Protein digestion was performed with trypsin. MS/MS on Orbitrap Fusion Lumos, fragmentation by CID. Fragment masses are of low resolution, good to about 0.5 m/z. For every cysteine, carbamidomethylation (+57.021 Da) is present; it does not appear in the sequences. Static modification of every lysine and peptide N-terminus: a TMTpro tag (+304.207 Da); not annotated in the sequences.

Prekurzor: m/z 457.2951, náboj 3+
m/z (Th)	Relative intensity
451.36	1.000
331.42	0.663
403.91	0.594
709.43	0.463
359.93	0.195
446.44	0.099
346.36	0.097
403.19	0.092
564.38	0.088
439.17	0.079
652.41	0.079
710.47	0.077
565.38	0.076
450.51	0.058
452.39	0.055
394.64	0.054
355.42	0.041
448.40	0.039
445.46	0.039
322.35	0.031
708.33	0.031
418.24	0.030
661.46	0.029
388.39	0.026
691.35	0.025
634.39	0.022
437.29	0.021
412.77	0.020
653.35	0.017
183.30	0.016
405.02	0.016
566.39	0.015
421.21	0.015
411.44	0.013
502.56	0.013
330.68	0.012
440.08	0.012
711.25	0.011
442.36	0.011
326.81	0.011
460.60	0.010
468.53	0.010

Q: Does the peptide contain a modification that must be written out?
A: No, none.

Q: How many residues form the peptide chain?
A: It contains 7 residues.

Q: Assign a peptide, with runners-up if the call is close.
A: IFSGPLK - 99%

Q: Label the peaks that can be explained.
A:
331.42  y3²⁺
346.36  b4-H2O²⁺
355.42  b4²⁺
359.93  y4²⁺
403.19  y5²⁺
403.91  b5²⁺
418.24  b1
451.36  y1
452.39  y1 M+1
564.38  y2
565.38  b2
566.39  b2 M+1
634.39  b3-H2O
652.41  b3
653.35  b3 M+1
661.46  y3
709.43  b4
710.47  b4 M+1

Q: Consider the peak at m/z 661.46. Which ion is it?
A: Ion y3 is the peak at m/z 661.46: the last 3 residues (PLK), charge 1+.

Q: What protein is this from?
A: Zinc phosphodiesterase ELAC protein 2 (ELAC2, Q9BQ52), residues 153 to 159.

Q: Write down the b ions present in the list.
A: b1, b2, b3, b4 and b5.

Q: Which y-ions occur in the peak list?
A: y1, y2, y3, y4 and y5.